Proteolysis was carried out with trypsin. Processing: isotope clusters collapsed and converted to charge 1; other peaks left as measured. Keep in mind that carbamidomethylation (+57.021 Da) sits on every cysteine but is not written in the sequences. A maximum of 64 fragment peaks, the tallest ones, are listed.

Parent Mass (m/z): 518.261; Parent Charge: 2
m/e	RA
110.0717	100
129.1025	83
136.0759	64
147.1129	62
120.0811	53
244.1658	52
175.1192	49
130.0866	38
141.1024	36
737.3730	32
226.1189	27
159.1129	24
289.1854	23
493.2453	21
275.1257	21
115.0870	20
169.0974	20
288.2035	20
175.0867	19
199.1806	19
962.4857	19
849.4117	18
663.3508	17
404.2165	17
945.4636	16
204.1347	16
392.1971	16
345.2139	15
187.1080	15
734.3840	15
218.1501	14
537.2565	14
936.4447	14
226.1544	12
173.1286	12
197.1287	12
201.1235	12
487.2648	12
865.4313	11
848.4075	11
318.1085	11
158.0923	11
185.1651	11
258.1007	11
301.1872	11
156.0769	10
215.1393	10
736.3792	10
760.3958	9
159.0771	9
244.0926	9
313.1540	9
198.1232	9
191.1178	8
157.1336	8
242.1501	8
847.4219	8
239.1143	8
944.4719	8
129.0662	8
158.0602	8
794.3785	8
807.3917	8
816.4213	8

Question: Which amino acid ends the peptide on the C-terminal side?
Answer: The residue is lysine (K).

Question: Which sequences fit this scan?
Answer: VSDAGLTGMGK [confident]

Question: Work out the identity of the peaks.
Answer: 129.10 [y1-18] | 130.09 [y1-17] | 147.11 [y1] | 159.11 [a2] | 169.10 [b2-18] | 187.11 [b2] | 204.13 [y2] | 242.15 [internal AGL] | 244.09 [internal DAG] | 392.20 [y4] | 493.25 [y5] | 663.35 [y7] | 734.38 [y8] | 849.41 [y9] | 936.44 [y10]

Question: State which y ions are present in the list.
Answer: y1, y2, y4, y5, y7, y8, y9 and y10.

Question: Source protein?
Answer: F-box/LRR-repeat protein 14 (LOC118274513, A0A2H1WLY3, Spodoptera frugiperda), residues 425 to 435; it is shared, with other genes numbering 1.

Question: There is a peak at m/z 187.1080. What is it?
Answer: Ion b2 is the peak at m/z 187.1080: the first 2 residues (VS), charge 1+.

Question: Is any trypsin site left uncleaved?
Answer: No, none.